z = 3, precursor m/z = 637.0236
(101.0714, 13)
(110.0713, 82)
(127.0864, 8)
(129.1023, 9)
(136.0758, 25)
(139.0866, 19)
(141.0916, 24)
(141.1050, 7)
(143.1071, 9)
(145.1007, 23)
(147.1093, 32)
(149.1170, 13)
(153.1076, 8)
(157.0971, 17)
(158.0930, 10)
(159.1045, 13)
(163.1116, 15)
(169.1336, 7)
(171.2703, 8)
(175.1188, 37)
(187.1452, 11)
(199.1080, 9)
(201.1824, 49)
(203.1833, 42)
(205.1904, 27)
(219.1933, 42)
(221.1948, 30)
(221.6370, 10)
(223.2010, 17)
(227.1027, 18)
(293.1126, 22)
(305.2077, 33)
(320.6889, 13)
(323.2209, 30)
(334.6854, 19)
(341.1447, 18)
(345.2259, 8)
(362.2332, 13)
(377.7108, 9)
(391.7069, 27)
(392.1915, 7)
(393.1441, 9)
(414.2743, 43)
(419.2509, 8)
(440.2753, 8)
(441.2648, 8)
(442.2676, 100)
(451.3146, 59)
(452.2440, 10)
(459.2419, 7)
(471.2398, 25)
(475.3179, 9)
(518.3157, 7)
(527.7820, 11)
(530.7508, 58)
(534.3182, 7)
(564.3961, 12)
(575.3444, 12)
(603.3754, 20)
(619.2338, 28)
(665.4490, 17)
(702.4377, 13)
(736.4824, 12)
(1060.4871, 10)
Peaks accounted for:
451.3146 → y1
564.3961 → y2
665.4490 → y3
736.4824 → y4
442.2676 → b1
221.6370 → b1^2
334.6854 → b3^2
391.7069 → b4^2
1060.4871 → b6
530.7508 → b6^2
414.2743 → a1
341.1447 → int. PEN
619.2338 → int. PENYD
110.0713 → Imm-H
136.0758 → Imm-Y
305.2077 → tag ion
Proposed sequence: [iTRAQ8plex]-HPENYDLATLK[iTRAQ8plex]
Confidence: 0.99
Other contenders: nothing close
Formula: C72[13C]14H137N21[15N]2O25; Mass error: -4.0 ppm; Explained intensity: 42%; Neutral mass: 1908.049 Da; Order not fixed by the main ion series: P2-E3, Y5-D6

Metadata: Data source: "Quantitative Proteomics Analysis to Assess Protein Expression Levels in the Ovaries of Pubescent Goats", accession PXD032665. Source organism: Capra hircus. Recorded for this sample: strain: Anhui white goat; material: ovary; itraq mix: prepubertal and pubertal ovaries. The proteins had been digested by trypsin. The peptides were measured on Q Exactive HF.